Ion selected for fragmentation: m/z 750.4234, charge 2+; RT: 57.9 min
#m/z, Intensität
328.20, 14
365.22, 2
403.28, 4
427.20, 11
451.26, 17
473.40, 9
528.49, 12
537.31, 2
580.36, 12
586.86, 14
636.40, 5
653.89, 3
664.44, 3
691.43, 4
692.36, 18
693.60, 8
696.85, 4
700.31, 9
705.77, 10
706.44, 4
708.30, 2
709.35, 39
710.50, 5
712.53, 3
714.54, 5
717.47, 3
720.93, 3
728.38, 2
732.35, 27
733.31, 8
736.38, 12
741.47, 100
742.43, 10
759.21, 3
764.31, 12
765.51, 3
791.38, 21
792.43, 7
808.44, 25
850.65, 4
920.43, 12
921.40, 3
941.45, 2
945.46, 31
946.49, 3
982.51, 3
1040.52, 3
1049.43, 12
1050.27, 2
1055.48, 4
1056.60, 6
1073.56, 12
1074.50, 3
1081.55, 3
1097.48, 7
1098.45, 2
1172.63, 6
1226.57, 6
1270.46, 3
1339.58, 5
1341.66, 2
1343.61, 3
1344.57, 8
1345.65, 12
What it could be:
1. [Acetyl]-SVVVQHVEEK[TMTpro], very high, 99%
Molecular formula: C60[13C]7H111N15[15N]2O21; Theoretical neutral mass: 1498.8316 Da; Explained intensity: 66%; Backbone bonds with an ion: 8 of 9; Residues the ladder does not order: S1-V2
Ions assigned: y1 (451.26), y2 (580.36), y3 (709.35), y4 (808.44), y5 (945.46), y5(2+) (473.40), y6 (1073.56), y7 (1172.63), y7(2+) (586.86), y8(2+) (636.40), b3 (328.20), b4 (427.20), b6 (692.36), b7 (791.38), b8 (920.43), b9 (1049.43), y3-H2O (691.43), y6-H2O (1055.48), y6-NH3 (1056.60), y6-H2O(2+) (528.49), parent-H2O(2+) (741.47), y3 13C (710.50), b7 13C (792.43), b8 13C (921.40), y5 13C (946.49), b9 13C (1050.27), y6 13C (1074.50)

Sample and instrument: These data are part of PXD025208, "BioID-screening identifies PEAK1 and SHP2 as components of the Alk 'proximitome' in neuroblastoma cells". The specimen is from Homo sapiens. Sample details: strain: neuroblastoma cell line expressing inducible ALK-BirA*; material: cells; extract: streptavidin pull-down of biotinylated proteins. The peptides come from proteins digested with trypsin. Setup: Orbitrap Fusion Lumos, CID. Low-resolution MS/MS; allow 0.5 m/z on fragment masses.